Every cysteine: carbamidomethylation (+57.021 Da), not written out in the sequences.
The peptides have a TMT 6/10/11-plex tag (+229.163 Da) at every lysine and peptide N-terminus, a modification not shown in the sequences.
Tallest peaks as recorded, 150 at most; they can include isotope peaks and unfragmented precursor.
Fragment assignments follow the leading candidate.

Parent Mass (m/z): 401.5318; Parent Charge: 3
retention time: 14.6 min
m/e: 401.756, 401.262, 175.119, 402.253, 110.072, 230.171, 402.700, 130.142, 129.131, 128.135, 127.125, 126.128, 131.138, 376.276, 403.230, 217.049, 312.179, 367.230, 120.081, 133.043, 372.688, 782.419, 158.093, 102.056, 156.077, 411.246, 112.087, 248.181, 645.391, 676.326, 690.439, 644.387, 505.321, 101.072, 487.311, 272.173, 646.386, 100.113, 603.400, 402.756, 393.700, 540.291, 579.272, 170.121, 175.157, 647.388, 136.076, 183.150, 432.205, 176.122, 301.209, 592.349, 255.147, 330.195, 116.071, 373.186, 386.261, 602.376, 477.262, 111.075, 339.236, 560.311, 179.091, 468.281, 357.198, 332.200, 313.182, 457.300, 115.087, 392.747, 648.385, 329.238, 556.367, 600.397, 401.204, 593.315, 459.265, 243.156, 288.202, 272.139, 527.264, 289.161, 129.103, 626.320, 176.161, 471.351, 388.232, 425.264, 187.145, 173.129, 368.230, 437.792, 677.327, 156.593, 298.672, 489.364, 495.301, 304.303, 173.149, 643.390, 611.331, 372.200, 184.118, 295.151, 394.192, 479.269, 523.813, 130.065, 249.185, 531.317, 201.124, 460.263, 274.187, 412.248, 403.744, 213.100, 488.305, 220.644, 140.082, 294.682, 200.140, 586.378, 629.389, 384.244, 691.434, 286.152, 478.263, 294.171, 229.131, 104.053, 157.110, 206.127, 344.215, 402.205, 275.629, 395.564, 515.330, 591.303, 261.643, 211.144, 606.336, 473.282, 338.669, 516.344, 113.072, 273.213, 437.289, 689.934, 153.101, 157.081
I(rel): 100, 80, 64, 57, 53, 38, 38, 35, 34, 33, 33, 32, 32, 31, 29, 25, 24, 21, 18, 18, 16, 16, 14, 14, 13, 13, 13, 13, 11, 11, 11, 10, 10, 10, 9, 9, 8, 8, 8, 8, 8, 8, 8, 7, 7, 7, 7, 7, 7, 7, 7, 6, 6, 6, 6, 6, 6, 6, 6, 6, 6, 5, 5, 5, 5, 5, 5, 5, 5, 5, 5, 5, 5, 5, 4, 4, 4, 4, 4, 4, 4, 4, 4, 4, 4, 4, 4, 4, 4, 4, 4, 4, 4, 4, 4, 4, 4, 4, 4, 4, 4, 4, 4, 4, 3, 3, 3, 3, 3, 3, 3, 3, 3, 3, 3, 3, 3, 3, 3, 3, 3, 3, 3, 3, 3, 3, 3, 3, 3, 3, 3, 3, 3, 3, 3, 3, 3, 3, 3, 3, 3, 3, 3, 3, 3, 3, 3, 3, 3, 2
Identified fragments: 175.119 -> y1; 110.072 -> imm H; 230.171 -> whole tag; 130.142 -> tag reporter; 129.131 -> tag reporter; 128.135 -> tag reporter; 127.125 -> tag reporter; 126.128 -> tag reporter; 131.138 -> tag reporter; 367.230 -> b1; 120.081 -> imm F; 133.043 -> imm C(cam); 158.093 -> y1-NH3; 112.087 -> imm R-NH3; 676.326 -> y5; 272.173 -> y2; 579.272 -> y4; 432.205 -> y3; 176.122 -> y1 iso1; 255.147 -> y2-NH3; 111.075 -> imm H iso1; 339.236 -> a1; 527.264 -> b2; 368.230 -> b1 iso1; 677.327 -> y5 iso1; 184.118 -> b1++; 157.110 -> y1-H2O; 338.669 -> y5++
What it could be:
  HCPFCPR: 99%
Monoisotopic mass: 1201.5688 Da
Error: +4.0 ppm
Share of listed intensity explained: 35%
Bonds covered: 6 of 6
Source protein: Transcriptional repressor GATA binding 1 (Trps1, A0ABK0M5P6)
Residues: 590-596
Measured neutral mass: 1201.574 Da

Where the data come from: The sample was taken from Rattus norvegicus. Sample conditions: material: adenohypophysis; multiplexed conditions: negative control and GnRH (gonadorelin) treated. The proteins underwent trypsin digestion. Spectra from Q Exactive HF, fragmentation method HCD.